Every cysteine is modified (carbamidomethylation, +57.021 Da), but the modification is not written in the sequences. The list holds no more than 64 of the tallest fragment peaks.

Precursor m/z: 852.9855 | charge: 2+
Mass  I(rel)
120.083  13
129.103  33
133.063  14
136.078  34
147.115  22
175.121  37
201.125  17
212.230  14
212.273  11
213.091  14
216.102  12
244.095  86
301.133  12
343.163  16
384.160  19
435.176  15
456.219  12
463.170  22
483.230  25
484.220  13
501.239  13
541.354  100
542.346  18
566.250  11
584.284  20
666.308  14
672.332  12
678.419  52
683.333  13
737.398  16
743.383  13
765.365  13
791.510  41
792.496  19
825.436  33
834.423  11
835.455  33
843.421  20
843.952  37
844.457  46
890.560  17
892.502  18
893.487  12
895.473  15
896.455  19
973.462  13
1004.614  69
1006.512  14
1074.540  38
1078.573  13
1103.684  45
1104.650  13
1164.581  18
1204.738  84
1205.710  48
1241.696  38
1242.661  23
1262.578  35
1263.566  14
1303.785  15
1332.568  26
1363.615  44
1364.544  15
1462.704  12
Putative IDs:
1) EGTNVTVNVLHPGIVR, probability 90%
Mods: none
Theoretical neutral mass: 1703.9319 Da
Precursor error: +14.4 ppm
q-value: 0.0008
Protein: Retinol dehydrogenase 14 (RDH14, Q9HBH5)
Position in protein: 236-251
Precursor neutral mass: 1703.956 Da
Cleavage: one end was not made by the enzyme
Order taken from the database: E1-N4, P12-V15
Peak annotations: 175.121: y1 +R; 541.354: y5; 678.419: y6 +H; 791.510: y7 +L; 890.560: y8 +V; 1004.614: y9 +N; 1103.684: y10 +V; 1204.738: y11 +T; 1303.785: y12 +V; 501.239: b5; 384.160: b4-H2O; 483.230: b5-H2O; 584.284: b6-H2O; 683.333: b7-H2O; 896.455: b9-H2O; 844.457: prec-NH3^2

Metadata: Sample source (organism): Homo sapiens. Conditions of this sample: strain: HK-2; material: cells; treatment: sodium oxalate. The enzyme used for digestion was trypsin. For these measurements the instrument was Q Exactive and fragmentation was done by HCD.